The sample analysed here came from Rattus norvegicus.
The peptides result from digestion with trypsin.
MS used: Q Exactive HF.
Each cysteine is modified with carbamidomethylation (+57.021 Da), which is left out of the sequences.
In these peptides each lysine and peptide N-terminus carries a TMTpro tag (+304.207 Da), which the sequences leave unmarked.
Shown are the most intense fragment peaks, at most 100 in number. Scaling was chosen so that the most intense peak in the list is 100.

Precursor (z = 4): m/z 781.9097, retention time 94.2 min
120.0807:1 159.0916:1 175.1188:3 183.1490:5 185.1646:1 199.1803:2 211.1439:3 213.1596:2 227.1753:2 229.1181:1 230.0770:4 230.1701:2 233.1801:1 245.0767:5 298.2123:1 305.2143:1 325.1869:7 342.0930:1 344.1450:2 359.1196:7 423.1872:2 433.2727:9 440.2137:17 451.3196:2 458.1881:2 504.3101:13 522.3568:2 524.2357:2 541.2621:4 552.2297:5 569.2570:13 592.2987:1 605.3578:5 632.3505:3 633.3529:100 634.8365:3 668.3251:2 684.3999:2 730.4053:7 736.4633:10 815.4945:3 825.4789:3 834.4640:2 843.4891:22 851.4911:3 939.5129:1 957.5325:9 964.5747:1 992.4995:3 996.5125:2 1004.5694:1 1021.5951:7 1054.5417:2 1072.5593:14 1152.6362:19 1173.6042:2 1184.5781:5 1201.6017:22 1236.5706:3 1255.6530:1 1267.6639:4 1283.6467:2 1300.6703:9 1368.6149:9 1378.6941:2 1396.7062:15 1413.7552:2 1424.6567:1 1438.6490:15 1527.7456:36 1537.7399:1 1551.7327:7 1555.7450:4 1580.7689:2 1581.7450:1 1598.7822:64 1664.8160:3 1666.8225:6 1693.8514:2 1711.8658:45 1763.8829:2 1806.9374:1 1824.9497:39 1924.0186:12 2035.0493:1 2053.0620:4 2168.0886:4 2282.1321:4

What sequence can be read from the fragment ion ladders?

A neutral mass of 3123.610 Da follows from the precursor at m/z 781.9097 with charge 4+.

We read the y series from the C-terminus, starting from water plus a proton (19.018):
y1 175.1188: +156.1010 = R
y3 736.4633: +561.3445 = a gap (could be E + K(+304.21), in either order)
y4 851.4911: +115.0278 = D
y5 964.5747: +113.0836 = L/I
y6 1021.5951: +57.0204 = G
y7 1152.6362: +131.0411 = M
y8 1267.6639: +115.0277 = D
y9 1396.7062: +129.0423 = E
y10 1527.7456: +131.0394 = M
y11 1598.7822: +71.0366 = A
y12 1711.8658: +113.0836 = L/I
y13 1824.9497: +113.0839 = L/I
y14 1924.0186: +99.0689 = V
y15 2053.0620: +129.0434 = E
y16 2168.0886: +115.0266 = D
y17 2282.1321: +114.0435 = N
End of the y ladder to MH+: 842.48 = a gap, left open

b-ion series, N-terminus onward, starting at 1.007 (a proton):
b1 433.2727: +432.2654 = Q with the terminal +304.21
b2 504.3101: +71.0374 = A
b3 633.3529: +129.0428 = E
b4 730.4053: +97.0524 = P
b5 843.4891: +113.0838 = L/I
b6 957.5325: +114.0434 = N
b7 1072.5593: +115.0268 = D
b8 1201.6017: +129.0424 = E
b9 1300.6703: +99.0686 = V
b10 1413.7552: +113.0849 = L/I

Reading, N- to C-terminus: QAEPLNDEVLLAMEDMGLD[561.3445]R (unresolved stretches are given as masses). Mass does not tell L from I, so L stands for either.

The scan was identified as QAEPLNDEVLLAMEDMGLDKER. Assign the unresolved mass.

The gap of 561.3445 is K[TMTpro]E, calculated 561.345.
The whole peptide comes to 3123.608 Da, against 3123.610 measured.

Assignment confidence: 99%
Peak identities:
| m/z | ion |
|---|---|
| 175.1188 | y1 |
| 183.1490 | internal PL-28 |
| 185.1646 | internal VL-28 |
| 199.1803 | internal LL-28 |
| 211.1439 | internal PL |
| 213.1596 | internal VL |
| 227.1753 | internal LL |
| 229.1181 | internal EV |
| 230.0770 | internal ND |
| 245.0767 | internal DE |
| 298.2123 | internal LLA |
| 305.2143 | whole tag |
| 325.1869 | internal PLN |
| 344.1450 | internal DEV |
| 359.1196 | internal NDE |
| 433.2727 | b1 |
| 440.2137 | internal PLND |
| 458.1881 | internal NDEV |
| 504.3101 | b2 |
| 569.2570 | internal PLNDE |
| 605.3578 | a3 |
| 633.3529 | b3 |
| 668.3251 | internal PLNDEV |
| 730.4053 | b4 |
| 736.4633 | y3 |
| 815.4945 | a5 |
| 825.4789 | b5-18 |
| 834.4640 | y4-17 |
| 843.4891 | b5 |
| 851.4911 | y4 |
| 939.5129 | b6-18 |
| 957.5325 | b6 |
| 964.5747 | y5 |
| 1004.5694 | y6-17 |
| 1021.5951 | y6 |
| 1054.5417 | b7-18 |
| 1072.5593 | b7 |
| 1152.6362 | y7 |
| 1173.6042 | a8 |
| 1184.5781 | b8-17 |
| 1201.6017 | b8 |
| 1267.6639 | y8 |
| 1283.6467 | b9-17 |
| 1300.6703 | b9 |
| 1378.6941 | y9-18 |
| 1396.7062 | y9 |
| 1413.7552 | b10 |
| 1527.7456 | y10 |
| 1580.7689 | y11-18 |
| 1581.7450 | y11-17 |
| 1598.7822 | y11 |
| 1693.8514 | y12-18 |
| 1711.8658 | y12 |
| 1806.9374 | y13-18 |
| 1824.9497 | y13 |
| 1924.0186 | y14 |
| 2035.0493 | y15-18 |
| 2053.0620 | y15 |
| 2168.0886 | y16 |
| 2282.1321 | y17 |